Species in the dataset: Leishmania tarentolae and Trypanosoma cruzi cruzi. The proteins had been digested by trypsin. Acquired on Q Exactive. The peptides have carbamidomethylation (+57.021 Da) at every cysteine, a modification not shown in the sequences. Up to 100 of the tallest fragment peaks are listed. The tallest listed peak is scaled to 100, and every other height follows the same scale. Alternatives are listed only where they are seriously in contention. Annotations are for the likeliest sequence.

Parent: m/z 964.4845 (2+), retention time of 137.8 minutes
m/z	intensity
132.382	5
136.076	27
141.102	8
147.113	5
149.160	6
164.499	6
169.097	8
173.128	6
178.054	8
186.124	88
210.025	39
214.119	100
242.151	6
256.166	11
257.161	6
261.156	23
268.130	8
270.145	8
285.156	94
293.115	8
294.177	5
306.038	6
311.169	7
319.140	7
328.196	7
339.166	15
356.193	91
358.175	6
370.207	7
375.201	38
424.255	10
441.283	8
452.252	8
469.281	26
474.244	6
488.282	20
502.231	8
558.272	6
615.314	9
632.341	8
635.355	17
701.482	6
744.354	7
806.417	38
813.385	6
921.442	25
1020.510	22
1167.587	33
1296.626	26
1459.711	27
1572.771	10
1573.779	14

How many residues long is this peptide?
17 amino acid residues.

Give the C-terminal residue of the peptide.
Lysine, i.e. K.

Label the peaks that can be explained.
y_1 147.113 | y_2 261.156 | y_3 375.201 | y_4 488.282 | y_5 635.355 | y_7 806.417 | y_8 921.442 | y_9 1020.510 | y_10 1167.587 | y_11 1296.626 | y_13 1572.771 | b_2 214.119 | b_3 285.156 | b_4 356.193 | b_5 469.281 | b_6 632.341 | y_3-NH3 358.175 | b_3-NH3 268.130 | b_4-NH3 339.166 | b_5-NH3 452.252 | b_6-NH3 615.314 | b_7-NH3 744.354 | a_2 186.124 | a_3 257.161 | a_4 328.196 | a_5 441.283 | VAA internal 242.151 | AAL internal 256.166 | YE internal 293.115 | GNF internal 319.140 | Imm-Y 136.076 | y_13 isotope 1573.779

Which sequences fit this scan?
NVAALYEFVDGNFLNNK
Estimated confidence: confident

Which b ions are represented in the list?
b2, b3, b4, b5 and b6.